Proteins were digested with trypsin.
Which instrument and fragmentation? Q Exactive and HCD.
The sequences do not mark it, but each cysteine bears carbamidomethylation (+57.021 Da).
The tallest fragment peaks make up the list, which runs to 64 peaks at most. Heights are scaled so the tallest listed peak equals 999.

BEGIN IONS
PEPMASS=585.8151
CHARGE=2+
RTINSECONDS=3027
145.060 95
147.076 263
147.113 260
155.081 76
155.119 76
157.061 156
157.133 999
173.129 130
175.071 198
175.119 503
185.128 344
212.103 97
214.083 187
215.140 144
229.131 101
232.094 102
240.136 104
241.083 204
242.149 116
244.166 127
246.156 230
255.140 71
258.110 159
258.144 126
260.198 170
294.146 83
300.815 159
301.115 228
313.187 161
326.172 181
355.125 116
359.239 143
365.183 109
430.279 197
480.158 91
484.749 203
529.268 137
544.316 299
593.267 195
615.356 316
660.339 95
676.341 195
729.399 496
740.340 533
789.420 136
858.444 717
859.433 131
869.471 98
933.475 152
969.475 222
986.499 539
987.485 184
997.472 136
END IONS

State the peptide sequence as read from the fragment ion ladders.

Precursor record: m/z 585.8151 | charge 2+ | neutral mass 1169.616 Da.

y ladder (C-terminus first), start = water + proton (19.018):
y1 175.119: +156.101 = R
y2 246.156: +71.037 = A
y3 359.239: +113.083 = L/I
y4 430.279: +71.040 = A
y5 544.316: +114.037 = N
y6 615.356: +71.040 = A
y7 729.399: +114.043 = N
y8 858.444: +129.045 = E
y9 986.499: +128.055 = Q
Subtract the last y ion from the whole peptide (MH+): 184.12 = a gap consistent with A + L/I

Series: b; read from: N-terminus; start: a proton (1.007):
b2 185.128: +184.121 = a gap consistent with A + L/I
b3 313.187: +128.059 = Q

Reading, N- to C-terminus: [gap 184.121]QENANALAR (unresolved stretches are given as masses). L stands for leucine or isoleucine, which have the same mass.

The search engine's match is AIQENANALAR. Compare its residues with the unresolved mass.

Gap 184.121 -> AI (184.121)
The peptide's calculated mass is 1169.615 Da.

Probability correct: 99%
Annotated peaks: 157.133 is a2, 175.119 is y1, 185.128 is b2, 229.131 is y2-NH3, 242.149 is IQ internal, 246.156 is y2, 258.110 is QE internal, 313.187 is b3, 359.239 is y3, 430.279 is y4, 484.749 is y9-H2O^2, 544.316 is y5, 615.356 is y6, 729.399 is y7, 858.444 is y8, 969.475 is y9-NH3, 986.499 is y9